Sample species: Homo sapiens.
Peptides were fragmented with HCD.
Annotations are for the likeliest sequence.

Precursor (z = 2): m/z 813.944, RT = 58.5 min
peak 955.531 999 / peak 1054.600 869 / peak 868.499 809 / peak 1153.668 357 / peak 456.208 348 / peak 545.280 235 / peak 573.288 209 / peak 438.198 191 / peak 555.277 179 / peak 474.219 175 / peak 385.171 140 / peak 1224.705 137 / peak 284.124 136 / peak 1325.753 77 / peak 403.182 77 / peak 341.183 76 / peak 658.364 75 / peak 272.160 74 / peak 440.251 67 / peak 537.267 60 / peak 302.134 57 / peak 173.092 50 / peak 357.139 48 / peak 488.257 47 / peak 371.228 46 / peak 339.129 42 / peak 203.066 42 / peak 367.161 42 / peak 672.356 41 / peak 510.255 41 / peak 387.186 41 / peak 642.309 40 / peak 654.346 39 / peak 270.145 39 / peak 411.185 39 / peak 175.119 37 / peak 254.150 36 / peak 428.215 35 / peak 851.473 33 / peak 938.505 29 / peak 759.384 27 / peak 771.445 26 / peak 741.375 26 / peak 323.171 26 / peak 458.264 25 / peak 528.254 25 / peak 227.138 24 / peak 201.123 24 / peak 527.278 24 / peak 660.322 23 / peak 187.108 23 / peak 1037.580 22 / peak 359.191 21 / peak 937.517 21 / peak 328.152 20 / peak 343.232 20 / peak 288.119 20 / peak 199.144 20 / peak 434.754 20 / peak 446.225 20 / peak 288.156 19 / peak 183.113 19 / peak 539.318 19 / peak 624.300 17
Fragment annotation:
* 955.531 = y(9)+
* 1054.600 = y(10)+
* 868.499 = y(8)+
* 1153.668 = y(11)+
* 456.208 = b(5)-H2O+
* 545.280 = y(5)+
* 573.288 = b(6)+
* 555.277 = b(6)-H2O+
* 474.219 = b(5)+
* 385.171 = b(4)-H2O+
* 1224.705 = y(12)+
* 284.124 = b(3)-H2O+
* 1325.753 = y(13)+
* 403.182 = b(4)+
* 658.364 = y(6)+
* 272.160 = VTA internal
* 302.134 = b(3)+
* 173.092 = TA internal
* 488.257 = y(4)+
* 371.228 = VTAV internal
* 203.066 = b(2)+
* 672.356 = b(7)+
* 654.346 = b(7)-H2O+
* 270.145 = SVT-H2O internal
* 175.119 = y(1)+
* 254.150 = VTA-H2O internal
* 851.473 = y(8)-NH3+
* 938.505 = y(9)-NH3+
* 759.384 = b(8)+
* 771.445 = y(7)+
* 741.375 = b(8)-H2O+
* 528.254 = y(5)-NH3+
* 201.123 = VT internal
* 187.108 = SV internal
* 1037.580 = y(10)-NH3+
* 359.191 = SVTA internal
* 937.517 = y(9)-H2O+
* 199.144 = VV internal
* 434.754 = y(8)++
* 446.225 = a(5)+
* 288.156 = SVT internal
* 183.113 = VT-H2O internal
Top hit: DSVTAVVSPLLGGQQR (0.99)
Modifications: none
Monoisotopic mass: 1625.8737 Da
Source protein: DNA repair protein RAD51 homolog 4 (RAD51D, O75771)
Residues: 206-221
Organism: Homo sapiens
Neutral mass: 1625.873 Da